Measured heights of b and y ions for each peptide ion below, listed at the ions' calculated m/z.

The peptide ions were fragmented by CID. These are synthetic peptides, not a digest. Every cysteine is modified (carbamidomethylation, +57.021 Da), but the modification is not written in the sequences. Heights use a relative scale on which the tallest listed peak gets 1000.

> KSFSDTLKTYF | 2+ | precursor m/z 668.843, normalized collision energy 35
m=216.134;h=20 (b(2))
m=283.134;h=20 (b(5)^2+)
m=329.150;h=260 (y(2))
m=363.203;h=20 (b(3))
m=430.197;h=50 (y(3))
m=444.229;h=20 (y(7)^2+)
m=450.235;h=20 (b(4))
m=454.248;h=20 (b(8)^2+)
m=487.745;h=10 (y(8)^2+)
m=504.772;h=130 (b(9)^2+)
m=558.292;h=210 (y(4))
m=565.262;h=290 (b(5))
m=586.303;h=1000 (b(10)^2+)
m=772.424;h=200 (y(6))
m=779.393;h=540 (b(7))
m=887.451;h=60 (y(7))
m=907.488;h=810 (b(8))
m=974.483;h=110 (y(8))
m=1008.536;h=200 (b(9))
m=1121.551;h=140 (y(9))
m=1171.599;h=30 (b(10))
m=1208.583;h=310 (y(10))

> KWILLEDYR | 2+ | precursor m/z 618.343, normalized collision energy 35
m=175.119;h=20 (y(1))
m=271.178;h=20 (b(4)^2+)
m=315.182;h=100 (b(2))
m=338.182;h=770 (y(2))
m=392.242;h=10 (b(6)^2+)
m=428.266;h=180 (b(3))
m=453.209;h=150 (y(3))
m=531.287;h=30 (b(8)^2+)
m=541.350;h=210 (b(4))
m=554.295;h=100 (y(8)^2+)
m=582.252;h=440 (y(4))
m=654.434;h=190 (b(5))
m=695.336;h=630 (y(5))
m=783.476;h=90 (b(6))
m=808.420;h=970 (y(6))
m=898.503;h=590 (b(7))
m=921.504;h=1000 (y(7))
m=1061.567;h=50 (b(8))
m=1107.583;h=960 (y(8))

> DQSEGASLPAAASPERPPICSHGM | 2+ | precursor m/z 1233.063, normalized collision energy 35
m=431.171;h=20 (y(4))
m=588.226;h=20 (b(6))
m=591.201;h=40 (y(5))
m=675.258;h=20 (b(7))
m=755.350;h=10 (y(14)^2+)
m=788.342;h=50 (b(8))
m=801.338;h=20 (y(7))
m=839.395;h=190 (y(16)^2+)
m=895.937;h=70 (y(17)^2+)
m=898.391;h=340 (y(8))
m=937.966;h=40 (b(19)^2+)
m=939.453;h=140 (y(18)^2+)
m=974.972;h=40 (y(19)^2+)
m=1003.483;h=240 (y(20)^2+)
m=1027.469;h=20 (b(11))
m=1054.492;h=210 (y(9))
m=1068.004;h=50 (y(21)^2+)
m=1098.506;h=40 (b(12))
m=1111.520;h=220 (y(22)^2+)
m=1130.027;h=240 (b(22)^2+)
m=1158.537;h=260 (b(23)^2+)
m=1175.549;h=400 (y(23)^2+)
m=1183.535;h=20 (y(10))
m=1185.538;h=40 (b(13))
m=1280.587;h=450 (y(11))
m=1282.591;h=70 (b(14))
m=1367.620;h=350 (y(12))
m=1411.634;h=30 (b(15))
m=1438.657;h=210 (y(13))
m=1509.694;h=140 (y(14))
m=1567.735;h=210 (b(16))
m=1580.731;h=40 (y(15))
m=1664.787;h=10 (b(17))
m=1677.784;h=1000 (y(16))
m=1790.868;h=70 (y(17))
m=1874.924;h=60 (b(19))
m=1877.900;h=40 (y(18))